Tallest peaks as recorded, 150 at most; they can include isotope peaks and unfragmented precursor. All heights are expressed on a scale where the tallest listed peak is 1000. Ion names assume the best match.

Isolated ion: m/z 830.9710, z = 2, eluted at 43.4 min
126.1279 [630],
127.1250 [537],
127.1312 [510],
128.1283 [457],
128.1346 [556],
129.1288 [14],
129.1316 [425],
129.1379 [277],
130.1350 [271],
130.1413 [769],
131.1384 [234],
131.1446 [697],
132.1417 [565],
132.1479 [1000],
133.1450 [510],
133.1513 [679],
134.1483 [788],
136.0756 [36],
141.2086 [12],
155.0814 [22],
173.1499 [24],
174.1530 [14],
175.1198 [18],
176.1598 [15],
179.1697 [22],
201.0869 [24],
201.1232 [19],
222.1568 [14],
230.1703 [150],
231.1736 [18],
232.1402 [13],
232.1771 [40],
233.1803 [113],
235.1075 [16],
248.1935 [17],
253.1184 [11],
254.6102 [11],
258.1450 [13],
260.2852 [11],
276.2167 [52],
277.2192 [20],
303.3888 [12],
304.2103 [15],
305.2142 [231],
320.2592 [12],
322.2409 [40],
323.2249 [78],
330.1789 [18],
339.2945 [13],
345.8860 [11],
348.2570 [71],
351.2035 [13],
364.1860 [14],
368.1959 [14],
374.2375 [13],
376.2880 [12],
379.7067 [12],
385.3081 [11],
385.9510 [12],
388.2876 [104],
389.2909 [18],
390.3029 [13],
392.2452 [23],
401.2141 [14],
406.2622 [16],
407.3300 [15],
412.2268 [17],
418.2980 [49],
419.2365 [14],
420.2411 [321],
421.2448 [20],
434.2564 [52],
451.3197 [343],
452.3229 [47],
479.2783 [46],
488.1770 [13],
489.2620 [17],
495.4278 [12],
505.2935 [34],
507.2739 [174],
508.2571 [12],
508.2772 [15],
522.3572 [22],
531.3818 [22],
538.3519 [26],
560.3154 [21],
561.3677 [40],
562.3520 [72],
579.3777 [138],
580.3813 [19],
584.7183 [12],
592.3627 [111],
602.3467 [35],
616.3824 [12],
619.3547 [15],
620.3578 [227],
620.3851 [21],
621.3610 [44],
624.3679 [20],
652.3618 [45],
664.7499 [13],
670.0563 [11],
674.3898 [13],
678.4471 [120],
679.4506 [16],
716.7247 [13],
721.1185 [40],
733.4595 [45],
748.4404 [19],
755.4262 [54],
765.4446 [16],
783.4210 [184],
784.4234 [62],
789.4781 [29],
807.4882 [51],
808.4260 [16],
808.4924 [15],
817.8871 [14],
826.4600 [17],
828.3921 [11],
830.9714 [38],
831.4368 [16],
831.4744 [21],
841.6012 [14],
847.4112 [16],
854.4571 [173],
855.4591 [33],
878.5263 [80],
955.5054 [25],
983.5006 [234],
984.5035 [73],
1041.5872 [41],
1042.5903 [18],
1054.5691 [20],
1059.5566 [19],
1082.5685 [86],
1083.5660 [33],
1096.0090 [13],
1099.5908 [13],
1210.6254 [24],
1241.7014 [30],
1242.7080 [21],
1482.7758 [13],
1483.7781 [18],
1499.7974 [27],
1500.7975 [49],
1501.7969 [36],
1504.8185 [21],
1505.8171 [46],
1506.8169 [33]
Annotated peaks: 451.3197 [y1]; 579.3777 [y2]; 678.4471 [y3]; 807.4882 [y4]; 878.5263 [y5]; 1041.5872 [y6]; 1241.7014 [y8]; 420.2411 [b1]; 507.2739 [b2]; 620.3578 [b3]; 783.4210 [b4]; 854.4571 [b5]; 983.5006 [b6]; 1082.5685 [b7]; 1210.6254 [b8]; 561.3677 [y2-H2O]; 562.3520 [y2-NH3]; 789.4781 [y4-H2O]; 489.2620 [b2-H2O]; 602.3467 [b3-H2O]; 392.2452 [a1]; 479.2783 [a2]; 592.3627 [a3]; 755.4262 [a4]; 826.4600 [a5]; 955.5054 [a6]; 1054.5691 [a7]; 830.9714 [precursor++]; 201.0869 [AE internal]; 201.1232 [SL internal]; 235.1075 [YA internal]; 364.1860 [SLY internal]; 136.0756 [imm Y]; 305.2142 [intact tag]; 126.1279 [reporter]; 127.1250 [reporter]; 127.1312 [reporter]; 128.1283 [reporter]; 128.1346 [reporter]; 129.1288 [reporter]; 129.1316 [reporter]; 129.1379 [reporter]; 130.1350 [reporter]; 130.1413 [reporter]; 131.1384 [reporter]; 131.1446 [reporter]; 132.1417 [reporter]; 132.1479 [reporter]; 133.1450 [reporter]; 133.1513 [reporter]; 134.1483 [reporter]; 421.2448 [b1 iso1]; 452.3229 [y1 iso1]; 508.2772 [b2 iso1]; 580.3813 [y2 iso1]; 621.3610 [b3 iso1]; 679.4506 [y3 iso1]; 784.4234 [b4 iso1]; 808.4924 [y4 iso1]; 831.4744 [precursor++ iso1]; 855.4591 [b5 iso1]; 984.5035 [b6 iso1]; 1042.5903 [y6 iso1]; 1083.5660 [b7 iso1]; 1242.7080 [y8 iso1]
ID: [+304.2071]-DSLYAEVQK[+304.2071]
Estimated probability: 99%
Other possibilities: none
PTMs: a TMTpro tag on the N-terminus and a TMTpro tag on K9 | Formula: C62[13C]14H123N13[15N]4O23 | Calculated mass: 1659.9329 Da | Share of listed intensity explained: 85% | Bond coverage: 8 of 8 | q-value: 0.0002

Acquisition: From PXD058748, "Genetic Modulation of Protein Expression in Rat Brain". Biological source: Rattus norvegicus. Experimental condition: material: whole brain. The protease used was trypsin. The measurements used Orbitrap Fusion as the mass spectrometer and HCD for fragmentation.